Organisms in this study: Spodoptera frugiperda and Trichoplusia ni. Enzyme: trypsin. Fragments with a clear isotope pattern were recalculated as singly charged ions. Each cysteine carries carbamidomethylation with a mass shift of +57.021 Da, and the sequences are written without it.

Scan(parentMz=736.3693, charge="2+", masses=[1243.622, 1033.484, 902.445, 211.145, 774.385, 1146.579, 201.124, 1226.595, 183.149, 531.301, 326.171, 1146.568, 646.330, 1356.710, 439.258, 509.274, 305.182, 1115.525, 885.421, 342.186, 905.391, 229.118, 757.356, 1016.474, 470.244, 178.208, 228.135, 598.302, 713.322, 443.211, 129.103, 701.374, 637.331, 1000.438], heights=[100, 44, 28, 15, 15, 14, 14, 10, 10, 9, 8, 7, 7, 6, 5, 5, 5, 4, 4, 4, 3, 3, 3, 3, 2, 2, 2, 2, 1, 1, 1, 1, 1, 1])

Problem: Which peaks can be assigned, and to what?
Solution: [(1243.622, "y10+"), (1033.484, "y8+"), (902.445, "y7+"), (211.145, "LP internal"), (774.385, "y6+"), (201.124, "a2+"), (1226.595, "y10-NH3+"), (183.149, "LP-CO internal"), (531.301, "y4+"), (326.171, "b3+"), (1146.568, "y9+"), (646.330, "y5+"), (1356.710, "y11+"), (439.258, "b4+"), (885.421, "y7-NH3+"), (342.186, "PLM internal"), (229.118, "b2+"), (757.356, "y6-NH3+"), (470.244, "PLMQ internal"), (598.302, "PLMQQ internal"), (443.211, "y7-NH3++"), (129.103, "y1-H2O+")]

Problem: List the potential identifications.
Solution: DLPLMQQDNNRK
Match confidence: firm

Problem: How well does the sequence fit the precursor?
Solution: Calc. m/z 736.3697, error -0.6 ppm.